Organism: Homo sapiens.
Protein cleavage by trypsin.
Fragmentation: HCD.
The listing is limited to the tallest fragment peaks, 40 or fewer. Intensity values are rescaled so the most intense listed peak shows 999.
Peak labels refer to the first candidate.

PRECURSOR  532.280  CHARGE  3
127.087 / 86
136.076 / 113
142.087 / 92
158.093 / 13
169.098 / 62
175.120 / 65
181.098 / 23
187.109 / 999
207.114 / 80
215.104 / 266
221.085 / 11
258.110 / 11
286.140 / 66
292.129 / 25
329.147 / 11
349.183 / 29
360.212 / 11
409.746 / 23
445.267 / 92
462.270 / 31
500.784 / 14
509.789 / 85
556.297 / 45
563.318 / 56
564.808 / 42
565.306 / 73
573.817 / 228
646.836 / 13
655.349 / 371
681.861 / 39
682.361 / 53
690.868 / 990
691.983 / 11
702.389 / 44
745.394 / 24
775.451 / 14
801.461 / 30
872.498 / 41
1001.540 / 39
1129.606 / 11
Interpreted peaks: 136.076 immonium Y, 158.093 y1-NH3, 175.120 y1, 187.109 a2, 215.104 b2, 258.110 int QE, 286.140 b3, 292.129 int YQ, 329.147 int QEA, 349.183 y3, 360.212 y6^2, 409.746 y7^2, 445.267 y8^2, 462.270 y4, 500.784 y9-H2O^2, 509.789 y9^2, 563.318 y5, 564.808 y10-H2O^2, 565.306 y10-NH3^2, 573.817 y10^2, 646.836 y11-NH3^2, 655.349 y11^2, 681.861 y12-H2O^2, 682.361 y12-NH3^2, 690.868 y12^2, 702.389 y6-NH3, 801.461 y7-NH3, 872.498 y8-NH3, 1001.540 y9-NH3, 1129.606 y10-NH3
Best candidate: DVAYQEAVRTLSSR
Est. probability: 0.99
PTMs: none | Molecular formula: C67H111N21O24 | Matched intensity: 90% | Backbone bonds with an ion: 11 of 13 | Protein: TIR domain-containing adapter molecule 1 (TICAM1, Q8IUC6) | Precursor neutral mass: 1593.818 Da